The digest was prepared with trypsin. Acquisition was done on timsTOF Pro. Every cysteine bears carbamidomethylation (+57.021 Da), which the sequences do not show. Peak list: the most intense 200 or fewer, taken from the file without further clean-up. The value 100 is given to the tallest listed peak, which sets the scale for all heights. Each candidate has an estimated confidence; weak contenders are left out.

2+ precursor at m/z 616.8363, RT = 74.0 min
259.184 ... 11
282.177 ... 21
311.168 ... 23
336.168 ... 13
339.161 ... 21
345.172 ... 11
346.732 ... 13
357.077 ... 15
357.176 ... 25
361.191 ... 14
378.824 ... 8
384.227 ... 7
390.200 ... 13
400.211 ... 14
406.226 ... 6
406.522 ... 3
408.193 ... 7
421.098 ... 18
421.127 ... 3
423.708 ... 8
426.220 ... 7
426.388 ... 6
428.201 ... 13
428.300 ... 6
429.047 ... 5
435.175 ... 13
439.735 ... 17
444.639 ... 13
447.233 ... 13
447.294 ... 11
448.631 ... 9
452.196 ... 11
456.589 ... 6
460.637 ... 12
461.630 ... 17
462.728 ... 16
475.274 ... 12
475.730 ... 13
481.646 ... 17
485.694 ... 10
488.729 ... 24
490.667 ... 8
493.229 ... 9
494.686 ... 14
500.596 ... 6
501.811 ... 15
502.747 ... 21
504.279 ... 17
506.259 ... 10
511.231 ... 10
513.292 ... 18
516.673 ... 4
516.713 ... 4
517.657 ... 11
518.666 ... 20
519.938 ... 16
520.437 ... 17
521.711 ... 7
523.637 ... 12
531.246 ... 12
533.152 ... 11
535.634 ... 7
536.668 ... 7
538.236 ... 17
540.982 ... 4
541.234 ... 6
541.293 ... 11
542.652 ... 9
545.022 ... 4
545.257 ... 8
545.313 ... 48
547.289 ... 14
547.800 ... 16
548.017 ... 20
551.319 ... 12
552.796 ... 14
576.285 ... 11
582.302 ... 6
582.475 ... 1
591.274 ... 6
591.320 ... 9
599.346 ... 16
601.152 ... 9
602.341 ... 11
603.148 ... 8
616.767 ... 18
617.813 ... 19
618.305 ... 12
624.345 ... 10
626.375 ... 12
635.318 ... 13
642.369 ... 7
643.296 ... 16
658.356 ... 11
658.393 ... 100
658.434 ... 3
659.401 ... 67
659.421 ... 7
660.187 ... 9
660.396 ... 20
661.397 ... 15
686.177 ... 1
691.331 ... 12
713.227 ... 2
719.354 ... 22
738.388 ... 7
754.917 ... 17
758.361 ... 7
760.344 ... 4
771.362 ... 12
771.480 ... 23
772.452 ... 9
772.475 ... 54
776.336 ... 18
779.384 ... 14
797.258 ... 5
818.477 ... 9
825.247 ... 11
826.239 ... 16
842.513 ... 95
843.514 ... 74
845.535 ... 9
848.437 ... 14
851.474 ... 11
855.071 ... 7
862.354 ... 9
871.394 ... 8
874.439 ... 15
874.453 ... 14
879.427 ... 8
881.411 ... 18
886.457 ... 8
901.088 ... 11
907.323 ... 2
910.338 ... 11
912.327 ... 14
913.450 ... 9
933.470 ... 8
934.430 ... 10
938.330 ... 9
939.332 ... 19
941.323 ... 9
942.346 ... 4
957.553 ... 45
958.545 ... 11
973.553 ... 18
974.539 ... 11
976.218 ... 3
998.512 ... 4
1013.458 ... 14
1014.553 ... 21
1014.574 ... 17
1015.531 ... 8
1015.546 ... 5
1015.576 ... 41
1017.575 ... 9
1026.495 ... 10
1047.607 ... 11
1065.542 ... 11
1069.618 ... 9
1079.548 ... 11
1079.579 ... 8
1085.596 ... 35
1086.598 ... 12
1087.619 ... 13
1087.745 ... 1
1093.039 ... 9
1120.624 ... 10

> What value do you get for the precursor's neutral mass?
Take the m/z, subtract 1.00728, multiply what remains by 2, and you get 1231.658 Da.

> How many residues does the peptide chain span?
Residue count: 11.

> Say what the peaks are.
361.191,y2
545.313,y4
658.393,y5
659.401,y5 isotope
771.480,y6
842.513,y7
843.514,y7 isotope
957.553,y8
1014.574,y9
1085.596,y10
1086.598,y10 isotope

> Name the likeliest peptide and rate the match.
1. FAGDALLALWR, 99%

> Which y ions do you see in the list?
y2, y4, y5, y6, y7, y8, y9 and y10.

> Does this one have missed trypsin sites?
Zero.

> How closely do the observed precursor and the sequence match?
The theoretical value, m/z 616.8429, yields a relative error of -10.8 ppm.